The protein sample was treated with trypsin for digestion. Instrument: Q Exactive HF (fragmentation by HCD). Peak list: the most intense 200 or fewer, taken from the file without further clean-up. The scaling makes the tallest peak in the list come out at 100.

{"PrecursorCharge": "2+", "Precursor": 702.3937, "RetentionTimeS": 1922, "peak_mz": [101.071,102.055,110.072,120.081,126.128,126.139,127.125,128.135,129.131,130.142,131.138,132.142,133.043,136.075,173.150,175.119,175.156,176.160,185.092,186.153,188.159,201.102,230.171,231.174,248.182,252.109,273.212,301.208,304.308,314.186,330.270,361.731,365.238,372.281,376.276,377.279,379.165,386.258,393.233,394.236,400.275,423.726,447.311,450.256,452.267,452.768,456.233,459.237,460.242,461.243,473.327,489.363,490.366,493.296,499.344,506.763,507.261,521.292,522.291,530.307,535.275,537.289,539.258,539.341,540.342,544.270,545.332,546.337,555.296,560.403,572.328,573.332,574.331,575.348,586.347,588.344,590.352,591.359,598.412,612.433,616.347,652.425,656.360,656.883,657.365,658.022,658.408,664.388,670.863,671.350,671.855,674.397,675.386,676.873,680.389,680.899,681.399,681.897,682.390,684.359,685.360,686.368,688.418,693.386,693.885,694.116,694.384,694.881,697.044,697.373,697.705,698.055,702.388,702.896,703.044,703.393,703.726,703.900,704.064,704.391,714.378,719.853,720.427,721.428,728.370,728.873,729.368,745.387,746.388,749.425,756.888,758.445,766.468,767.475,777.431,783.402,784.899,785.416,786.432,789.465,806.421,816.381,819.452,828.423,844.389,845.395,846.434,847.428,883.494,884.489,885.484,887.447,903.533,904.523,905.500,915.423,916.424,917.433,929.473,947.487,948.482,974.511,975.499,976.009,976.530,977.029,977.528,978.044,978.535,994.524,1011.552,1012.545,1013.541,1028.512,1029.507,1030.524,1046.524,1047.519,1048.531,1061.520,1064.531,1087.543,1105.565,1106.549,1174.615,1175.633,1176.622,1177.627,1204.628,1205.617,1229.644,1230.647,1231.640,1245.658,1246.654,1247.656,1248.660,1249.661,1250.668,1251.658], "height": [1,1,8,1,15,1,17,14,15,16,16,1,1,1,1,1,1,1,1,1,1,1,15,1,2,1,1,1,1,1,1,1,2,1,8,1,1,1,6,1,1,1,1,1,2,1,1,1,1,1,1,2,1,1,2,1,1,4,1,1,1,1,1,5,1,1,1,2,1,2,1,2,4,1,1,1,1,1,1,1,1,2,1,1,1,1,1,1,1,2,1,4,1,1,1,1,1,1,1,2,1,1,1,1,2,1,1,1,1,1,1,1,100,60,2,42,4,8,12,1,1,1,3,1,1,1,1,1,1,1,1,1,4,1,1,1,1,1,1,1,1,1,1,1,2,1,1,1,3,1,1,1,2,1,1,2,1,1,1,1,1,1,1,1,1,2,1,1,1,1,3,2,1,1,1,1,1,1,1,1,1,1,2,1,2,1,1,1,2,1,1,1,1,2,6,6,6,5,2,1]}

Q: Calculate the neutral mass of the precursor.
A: Taking the proton mass 1.00728 off the m/z and then multiplying by 2 gives 1402.773 Da.

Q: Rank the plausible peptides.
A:
1. [+229.1629]-YQYC[+57.0215]ALK[+229.1629], 99%

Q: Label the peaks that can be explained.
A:
* 376.28 = y1+
* 489.36 = y2+
* 560.40 = y3+
* 720.43 = y4+
* 883.49 = y5+
* 1011.55 = y6+
* 393.23 = b1+
* 521.29 = b2+
* 684.36 = b3+
* 844.39 = b4+
* 915.42 = b5+
* 1028.51 = b6+
* 994.52 = y6-NH3+
* 365.24 = a1+
* 493.30 = a2+
* 656.36 = a3+
* 693.39 = prec-H2O++
* 693.89 = prec-NH3++
* 101.07 = Q immonium
* 133.04 = C(cam) immonium
* 136.08 = Y immonium
* 230.17 = tag ion
* 126.13 = reporter
* 127.13 = reporter
* 128.14 = reporter
* 129.13 = reporter
* 130.14 = reporter
* 131.14 = reporter
* 132.14 = reporter M+1
* 231.17 = tag ion M+1
* 377.28 = y1+ M+1
* 394.24 = b1+ M+1
* 490.37 = y2+ M+1
* 522.29 = b2+ M+1
* 685.36 = b3+ M+1
* 686.37 = b3+ M+2
* 694.38 = prec-NH3++ M+1
* 694.88 = prec-NH3++ M+2
* 721.43 = y4+ M+1
* 845.40 = b4+ M+1
* 884.49 = y5+ M+1
* 916.42 = b5+ M+1
* 917.43 = b5+ M+2
* 1029.51 = b6+ M+1